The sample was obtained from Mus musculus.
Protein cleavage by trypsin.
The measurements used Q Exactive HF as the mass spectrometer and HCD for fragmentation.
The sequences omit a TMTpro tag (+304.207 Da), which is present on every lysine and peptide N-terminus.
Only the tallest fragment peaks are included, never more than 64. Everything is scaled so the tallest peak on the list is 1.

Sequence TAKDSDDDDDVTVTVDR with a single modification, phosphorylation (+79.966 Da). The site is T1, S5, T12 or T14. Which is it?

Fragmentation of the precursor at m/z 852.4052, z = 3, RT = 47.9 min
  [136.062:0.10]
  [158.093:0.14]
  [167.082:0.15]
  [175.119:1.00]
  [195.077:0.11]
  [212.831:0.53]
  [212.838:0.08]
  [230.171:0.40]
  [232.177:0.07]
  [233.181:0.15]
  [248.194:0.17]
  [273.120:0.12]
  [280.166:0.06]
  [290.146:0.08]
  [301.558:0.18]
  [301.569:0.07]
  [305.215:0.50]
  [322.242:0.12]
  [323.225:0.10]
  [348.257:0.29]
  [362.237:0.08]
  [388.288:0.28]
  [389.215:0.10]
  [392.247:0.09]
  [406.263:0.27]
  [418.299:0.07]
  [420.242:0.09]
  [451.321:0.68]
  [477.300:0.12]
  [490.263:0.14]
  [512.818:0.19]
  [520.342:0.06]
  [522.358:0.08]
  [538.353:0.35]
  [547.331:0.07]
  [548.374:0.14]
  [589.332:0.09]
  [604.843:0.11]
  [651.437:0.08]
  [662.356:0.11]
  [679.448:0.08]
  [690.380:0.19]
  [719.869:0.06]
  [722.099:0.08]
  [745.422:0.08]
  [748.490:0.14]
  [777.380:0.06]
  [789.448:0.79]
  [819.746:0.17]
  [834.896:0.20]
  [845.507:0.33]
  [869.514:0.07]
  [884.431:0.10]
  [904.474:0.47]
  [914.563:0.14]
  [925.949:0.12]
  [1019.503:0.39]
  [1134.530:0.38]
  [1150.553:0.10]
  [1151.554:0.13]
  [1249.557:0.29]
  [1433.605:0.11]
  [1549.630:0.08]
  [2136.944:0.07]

TAKDS[Phospho]DDDDDVTVTVDR, with S5 as the site. Supporting ion data: b1 at 406.263, b2 at 477.300 and b4^2+ at 512.818. Fit: S5, not T1. The ion evidence from y7 at 789.448, y8 at 904.474 and y9 at 1019.503 matches a modified S5 and not a modification on T12. There is a fit between y7 at 789.448, y8 at 904.474 and y9 at 1019.503 and S5, and none between y7 at 789.448, y8 at 904.474 and y9 at 1019.503 and T14.

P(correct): 99%
Peaks accounted for:
* 175.119 = y1
* 290.146 = y2
* 389.215 = y3
* 490.263 = y4
* 589.332 = y5
* 690.380 = y6
* 789.448 = y7
* 904.474 = y8
* 1019.503 = y9
* 1134.530 = y10
* 1249.557 = y11
* 406.263 = b1
* 477.300 = b2
* 512.818 = b4^2+
* 158.093 = y1-NH3
* 273.120 = y2-NH3
* 1433.605 = y13-H3PO4
* 547.331 = b5-H3PO4^2+
* 604.843 = b6-H3PO4^2+
* 662.356 = b7-H3PO4^2+
* 719.869 = b8-H3PO4^2+
* 777.380 = b9-H3PO4^2+
* 834.896 = b10-H3PO4^2+
* 884.431 = b11-H3PO4^2+
* 819.746 = precursor-H3PO4^3+
* 305.215 = intact tag